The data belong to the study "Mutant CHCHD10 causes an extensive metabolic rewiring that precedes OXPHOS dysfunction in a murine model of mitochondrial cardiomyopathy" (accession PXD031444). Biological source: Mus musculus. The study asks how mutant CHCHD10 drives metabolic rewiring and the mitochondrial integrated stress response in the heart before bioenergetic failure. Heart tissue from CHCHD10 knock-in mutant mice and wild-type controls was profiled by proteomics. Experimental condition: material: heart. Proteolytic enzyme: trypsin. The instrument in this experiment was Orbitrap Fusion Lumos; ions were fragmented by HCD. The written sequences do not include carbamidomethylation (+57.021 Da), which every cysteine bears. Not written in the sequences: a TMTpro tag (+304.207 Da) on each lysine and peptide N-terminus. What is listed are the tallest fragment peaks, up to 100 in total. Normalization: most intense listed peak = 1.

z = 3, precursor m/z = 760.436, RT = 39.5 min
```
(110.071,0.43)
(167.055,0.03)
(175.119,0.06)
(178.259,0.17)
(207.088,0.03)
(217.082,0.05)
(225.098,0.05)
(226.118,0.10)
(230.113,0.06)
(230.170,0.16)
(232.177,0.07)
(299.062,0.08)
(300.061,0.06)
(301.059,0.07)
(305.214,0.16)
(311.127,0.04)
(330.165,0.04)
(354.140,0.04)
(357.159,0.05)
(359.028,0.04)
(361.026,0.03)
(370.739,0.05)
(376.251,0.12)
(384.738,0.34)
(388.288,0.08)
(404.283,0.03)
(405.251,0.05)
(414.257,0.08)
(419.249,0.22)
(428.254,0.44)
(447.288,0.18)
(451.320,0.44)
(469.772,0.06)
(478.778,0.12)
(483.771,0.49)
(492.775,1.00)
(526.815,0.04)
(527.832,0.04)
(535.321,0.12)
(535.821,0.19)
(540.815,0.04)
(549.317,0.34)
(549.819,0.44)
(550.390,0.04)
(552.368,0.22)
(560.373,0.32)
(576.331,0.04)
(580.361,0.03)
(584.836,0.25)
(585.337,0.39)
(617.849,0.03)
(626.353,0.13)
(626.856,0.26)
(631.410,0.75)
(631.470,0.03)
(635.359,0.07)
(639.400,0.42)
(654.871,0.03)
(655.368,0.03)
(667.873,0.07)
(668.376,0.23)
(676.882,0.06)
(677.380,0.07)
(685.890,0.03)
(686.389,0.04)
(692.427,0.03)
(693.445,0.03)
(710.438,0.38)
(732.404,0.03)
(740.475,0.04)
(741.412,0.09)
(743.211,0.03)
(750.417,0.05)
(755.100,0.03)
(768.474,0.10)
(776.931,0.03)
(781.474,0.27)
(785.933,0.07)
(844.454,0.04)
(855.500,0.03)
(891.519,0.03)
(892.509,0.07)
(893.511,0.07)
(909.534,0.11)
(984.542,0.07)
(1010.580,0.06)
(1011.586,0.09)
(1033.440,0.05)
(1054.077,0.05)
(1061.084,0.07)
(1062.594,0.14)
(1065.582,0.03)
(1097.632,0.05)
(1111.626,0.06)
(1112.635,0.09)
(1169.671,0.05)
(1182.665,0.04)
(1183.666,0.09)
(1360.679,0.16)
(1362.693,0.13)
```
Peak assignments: 451.320 = y1 +K, 552.368 = y2 +T, 639.400 = y3 +S, 710.438 = y4 +A, 781.474 = y5 +A, 909.534 = y6 +Q, 1010.580 = y7 +T, 1111.626 = y8 +T, 1182.665 = y9 +A, 376.251 = b1 +A, 447.288 = b2 +A, 560.373 = b3 +L, 631.410 = b4 +A, 768.474 = b5 +H, 384.738 = b5(2+), 855.500 = b6 +S, 428.254 = b6(2+), 984.542 = b7 +E, 492.775 = b7(2+), 1097.632 = b8 +I, 549.317 = b8(2+), 584.836 = b9(2+) +A, 635.359 = b10(2+) +T, 685.890 = b11(2+) +T, 692.427 = y4-H2O, 891.519 = y6-H2O, 892.509 = y6-NH3, 419.249 = b6-H2O(2+), 483.771 = b7-H2O(2+), 626.353 = b10-H2O(2+), 676.882 = b11-H2O(2+), 740.475 = a5, 207.088 = int(HS-H2O), 217.082 = int(SE), 225.098 = int(HS), 230.113 = int(TQ), 330.165 = int(SEI), 354.140 = int(HSE), 110.071 = immonium H, 305.214 = tag ion, 549.819 = b8(2+) isotope, 677.380 = b11-H2O(2+) isotope, 686.389 = b11(2+) isotope, 893.511 = y6-NH3 isotope
What it could be: {"AALAHSEIATTQAASTK": 0.99}
Protein's organism: Mus musculus
Measured neutral mass: 2278.286 Da
Residues the ladder does not order: none